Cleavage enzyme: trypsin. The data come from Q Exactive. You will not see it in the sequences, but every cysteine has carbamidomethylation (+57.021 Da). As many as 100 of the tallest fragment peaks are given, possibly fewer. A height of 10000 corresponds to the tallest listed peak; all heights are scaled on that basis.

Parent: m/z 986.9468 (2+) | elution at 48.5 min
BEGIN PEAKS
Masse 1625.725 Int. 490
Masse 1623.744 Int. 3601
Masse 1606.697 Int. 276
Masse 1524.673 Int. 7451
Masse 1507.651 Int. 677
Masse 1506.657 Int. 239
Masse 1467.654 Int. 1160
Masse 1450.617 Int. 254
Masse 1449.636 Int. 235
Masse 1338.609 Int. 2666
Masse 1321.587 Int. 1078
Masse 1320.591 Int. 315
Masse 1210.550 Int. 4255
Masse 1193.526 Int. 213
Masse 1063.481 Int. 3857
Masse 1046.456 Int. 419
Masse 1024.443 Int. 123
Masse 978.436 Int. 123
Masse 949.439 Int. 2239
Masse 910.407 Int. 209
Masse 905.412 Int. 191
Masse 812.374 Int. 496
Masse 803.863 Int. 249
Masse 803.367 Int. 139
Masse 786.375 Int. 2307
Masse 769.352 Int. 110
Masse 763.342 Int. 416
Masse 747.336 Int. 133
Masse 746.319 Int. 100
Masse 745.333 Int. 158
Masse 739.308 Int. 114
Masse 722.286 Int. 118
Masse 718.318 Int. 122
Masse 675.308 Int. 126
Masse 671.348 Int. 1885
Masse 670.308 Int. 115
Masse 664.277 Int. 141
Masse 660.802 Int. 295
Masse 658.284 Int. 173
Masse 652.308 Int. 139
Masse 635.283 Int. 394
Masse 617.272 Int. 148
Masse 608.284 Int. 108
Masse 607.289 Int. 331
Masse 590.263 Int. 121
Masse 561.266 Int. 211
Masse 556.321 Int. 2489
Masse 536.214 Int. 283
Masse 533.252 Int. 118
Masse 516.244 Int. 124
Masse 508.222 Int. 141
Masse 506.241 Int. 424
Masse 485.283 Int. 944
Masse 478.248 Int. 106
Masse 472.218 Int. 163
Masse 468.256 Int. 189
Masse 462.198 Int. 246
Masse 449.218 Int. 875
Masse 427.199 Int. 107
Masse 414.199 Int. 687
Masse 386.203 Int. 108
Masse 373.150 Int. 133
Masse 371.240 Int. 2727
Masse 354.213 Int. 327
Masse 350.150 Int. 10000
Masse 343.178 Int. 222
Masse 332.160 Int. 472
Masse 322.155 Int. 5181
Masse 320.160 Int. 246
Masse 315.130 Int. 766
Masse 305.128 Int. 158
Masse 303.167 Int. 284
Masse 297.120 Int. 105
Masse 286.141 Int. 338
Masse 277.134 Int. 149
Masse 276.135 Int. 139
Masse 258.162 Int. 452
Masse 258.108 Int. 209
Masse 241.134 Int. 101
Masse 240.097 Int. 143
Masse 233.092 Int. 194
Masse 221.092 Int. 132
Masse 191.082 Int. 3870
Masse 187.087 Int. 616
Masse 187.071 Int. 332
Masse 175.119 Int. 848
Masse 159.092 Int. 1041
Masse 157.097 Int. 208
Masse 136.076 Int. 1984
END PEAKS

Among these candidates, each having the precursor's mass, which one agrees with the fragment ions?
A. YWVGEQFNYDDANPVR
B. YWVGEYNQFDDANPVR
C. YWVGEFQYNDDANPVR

Choice A, YWVGEQFNYDDANPVR. Match counts for b and y ions: 21 for A, 16 for B and 18 for C.

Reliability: high
Assignments:
b2: 350.15
y13: 1524.67
a2: 322.16
y10: 1210.55
y9: 1063.48
y14: 1623.74
y3: 371.24
y11: 1338.61
y5: 556.32
y7: 786.38
y8: 949.44
imm Y: 136.08
y6: 671.35
y12: 1467.65
y11-NH3: 1321.59
imm W: 159.09
y4: 485.28
b3: 449.22
y1: 175.12
int. GEQ: 315.13
int. VGEQ: 414.20
y13-NH3: 1507.65
y14++: 812.37
b4: 506.24
y9-NH3: 1046.46
b6: 763.34
b5: 635.28
int. VGE: 286.14
int. GE: 187.07
a5: 607.29
y3-NH3: 354.21
y11-H2O: 1320.59
y11-H2O++: 660.80
y12-NH3: 1450.62
y14-NH3++: 803.86
int. GEQF: 462.20
y13-H2O: 1506.66
y12-H2O: 1449.64
int. WVG: 343.18
y10-NH3: 1193.53
int. EQ: 258.11
b7: 910.41
int. VG: 157.10
y15++: 905.41
y4-NH3: 468.26
int. WVGE: 472.22
b6-H2O: 745.33
b5-H2O: 617.27
int. EQ-H2O: 240.10
y14-H2O++: 803.37
int. QF: 276.14
parent-NH3++: 978.44
y7-NH3: 769.35
a5 iso1: 608.28
a4: 478.25
int. GEQ-H2O: 297.12
b6-NH3: 746.32